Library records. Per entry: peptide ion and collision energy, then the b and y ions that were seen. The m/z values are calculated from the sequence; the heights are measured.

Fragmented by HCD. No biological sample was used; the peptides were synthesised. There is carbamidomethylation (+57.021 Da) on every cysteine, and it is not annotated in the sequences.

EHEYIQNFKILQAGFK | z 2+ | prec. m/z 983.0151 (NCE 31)
147.113[32] = y1
267.109[79] = b2
294.181[24] = y2
351.203[57] = y3
396.151[11] = b3
422.240[100] = y4
550.298[62] = y5
663.382[76] = y6
672.299[51] = b5
776.466[41] = y7
800.357[46] = b6
904.561[33] = y8
914.400[24] = b7
1051.630[27] = y9
1061.469[46] = b8
1165.673[33] = y10
1293.731[35] = y11
1543.790[19] = b12

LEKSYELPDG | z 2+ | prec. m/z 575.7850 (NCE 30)
191.066[2] = y2
243.134[6] = b2
288.119[100] = y3
371.229[3] = b3
401.203[7] = y4
432.229[1] = b7 2+
458.261[3] = b4
621.324[21] = b5
750.367[16] = b6
863.451[31] = b7
908.436[6] = y8
1037.479[3] = y9

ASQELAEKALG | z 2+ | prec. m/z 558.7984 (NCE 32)
159.076[35] = b2
189.123[53] = y2
260.160[5] = y3
287.135[28] = b3
351.213[6] = y7 2+
388.255[68] = y4
416.178[61] = b4
429.222[11] = b8 2+
479.764[4] = y9 2+
517.298[49] = y5
529.262[33] = b5
588.335[100] = y6
600.299[26] = b6
701.419[59] = y7
729.341[29] = b7
830.462[41] = y8
857.436[27] = b8
928.473[99] = b9
958.520[5] = y9

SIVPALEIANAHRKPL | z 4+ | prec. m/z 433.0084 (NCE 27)
132.102[32] = y1
201.123[36] = b2
229.155[23] = y2
300.192[32] = b3
325.708[3] = y5 2+
340.542[4] = y9 3+
357.250[4] = y3
361.227[7] = y6 2+
397.245[19] = b4
418.248[19] = y7 2+
453.767[78] = y8 2+
468.282[28] = b5
477.281[64] = y13 3+
510.309[100] = y9 2+
513.351[5] = y4
533.311[3] = b15 3+
574.830[87] = y10 2+
581.366[11] = b6
631.372[23] = y11 2+
650.410[8] = y5
666.891[20] = y12 2+
686.888[4] = b13 2+
710.408[6] = b7
715.417[16] = y13 2+
721.447[4] = y6
835.490[6] = y7
906.527[6] = y8

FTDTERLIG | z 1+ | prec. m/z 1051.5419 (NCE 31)
458.309[28] = y4
465.198[6] = b4
587.351[7] = y5
594.241[4] = b5
688.399[100] = y6
750.342[33] = b6
803.426[11] = y7
863.426[12] = b7
976.510[17] = b8

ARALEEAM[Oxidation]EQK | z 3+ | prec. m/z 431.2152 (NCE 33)
147.113[23] = y1
228.146[29] = b2
271.158[2] = b5 2+
275.171[19] = y2
276.128[2] = y4 2+
299.183[61] = b3
311.647[3] = y5 2+
404.214[16] = y3
412.267[100] = b4
541.309[86] = b5
551.249[33] = y4
622.286[26] = y5
670.352[52] = b6
741.389[13] = b7
751.329[11] = y6
888.424[1] = b8

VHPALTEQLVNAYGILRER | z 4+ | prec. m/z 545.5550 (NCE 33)
175.119[7] = y1
237.135[16] = b2
287.177[1] = y4 2+
372.230[4] = y6 2+
374.703[2] = b7 2+
405.224[6] = b4
438.732[3] = b8 2+
453.761[7] = y7 2+
489.280[13] = y8 2+
518.309[11] = b5
546.301[100] = y9 2+
595.836[63] = y10 2+
601.830[2] = b11 2+
619.356[6] = b6
652.378[36] = y11 2+
716.407[18] = y12 2+
743.452[1] = y6
748.399[6] = b7
780.928[4] = y13 2+
831.452[4] = y14 2+
876.457[16] = b8
887.994[2] = y15 2+
906.516[1] = y7
989.541[5] = b9

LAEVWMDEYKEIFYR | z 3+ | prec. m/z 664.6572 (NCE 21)
185.128[30] = b2
314.171[20] = b3
413.239[12] = b4
485.251[3] = y3
509.771[1] = y7 2+
574.293[7] = y8 2+
598.335[1] = y4
599.319[4] = b5
631.806[7] = y9 2+
697.326[19] = y10 2+
697.818[14] = b11 2+
727.377[3] = y5
790.366[76] = y11 2+
839.900[39] = y12 2+
904.422[100] = y13 2+
939.940[35] = y14 2+

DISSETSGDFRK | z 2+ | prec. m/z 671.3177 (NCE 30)
147.113[10] = y1
229.118[61] = b2
303.214[4] = y2
316.150[23] = b3
403.182[4] = b4
405.709[5] = y7 2+
450.282[43] = y3
470.230[7] = y8 2+
513.746[29] = y9 2+
532.225[4] = b5
557.262[97] = y10 2+
565.309[5] = y4
613.804[18] = y11 2+
622.331[30] = y5
633.273[6] = b6
709.363[53] = y6
810.410[78] = y7
939.453[32] = y8
1026.485[42] = y9
1113.517[100] = y10
1195.523[5] = b11

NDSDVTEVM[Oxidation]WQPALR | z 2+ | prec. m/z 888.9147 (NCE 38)
175.119[58] = y1
230.077[51] = b2
288.203[10] = y2
317.109[10] = b3
359.240[3] = y3
432.136[42] = b4
456.293[100] = y4
531.205[5] = b5
584.352[15] = y5
770.431[39] = y6
917.466[9] = y7
1016.535[10] = y8
1145.577[8] = y9
1246.625[15] = y10

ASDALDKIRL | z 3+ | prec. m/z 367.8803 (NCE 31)
132.102[6] = y1
159.076[58] = b2
265.195[5] = y4 2+
274.103[7] = b3
288.203[16] = y2
322.708[20] = y5 2+
345.140[2] = b4
379.250[32] = y6 2+
401.287[26] = y3
414.769[37] = y7 2+
472.282[46] = y8 2+
529.382[47] = y4
644.409[100] = y5
757.493[35] = y6
828.530[11] = y7
943.557[2] = y8

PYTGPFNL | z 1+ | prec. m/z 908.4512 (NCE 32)
246.145[39] = y2
261.123[48] = b2
362.171[44] = b3
393.213[11] = y3
419.193[39] = b4
490.266[100] = y4
516.245[14] = b5
547.287[54] = y5
648.335[35] = y6
663.314[38] = b6
777.357[30] = b7
811.398[10] = y7